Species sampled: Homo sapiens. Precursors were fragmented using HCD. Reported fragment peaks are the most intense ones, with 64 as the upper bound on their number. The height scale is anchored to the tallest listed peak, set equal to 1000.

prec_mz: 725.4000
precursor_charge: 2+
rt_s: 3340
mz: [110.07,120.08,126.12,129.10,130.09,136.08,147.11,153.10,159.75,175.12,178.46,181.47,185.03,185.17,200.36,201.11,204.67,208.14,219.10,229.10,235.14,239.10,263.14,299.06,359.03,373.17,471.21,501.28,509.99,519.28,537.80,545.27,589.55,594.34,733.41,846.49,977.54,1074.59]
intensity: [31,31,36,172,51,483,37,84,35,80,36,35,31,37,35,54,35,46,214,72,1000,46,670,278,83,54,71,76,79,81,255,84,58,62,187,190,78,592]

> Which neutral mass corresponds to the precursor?
1448.785 Da, from (m/z − 1.00728) × 2.

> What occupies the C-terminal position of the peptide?
K = lysine.

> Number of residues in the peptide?
The peptide has 12 residues.

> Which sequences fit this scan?
YVLPMLTIKEDK 90%

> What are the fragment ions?
129.10 y1-H2O, 130.09 y1-NH3, 136.08 Imm-Y, 147.11 y1, 201.11 int. PM-CO, 229.10 int. PM, 235.14 a2, 263.14 b2, 373.17 y3-H2O, 501.28 y4-H2O, 519.28 y4, 537.80 y9^2, 594.34 y10^2, 733.41 y6, 846.49 y7, 977.54 y8, 1074.59 y9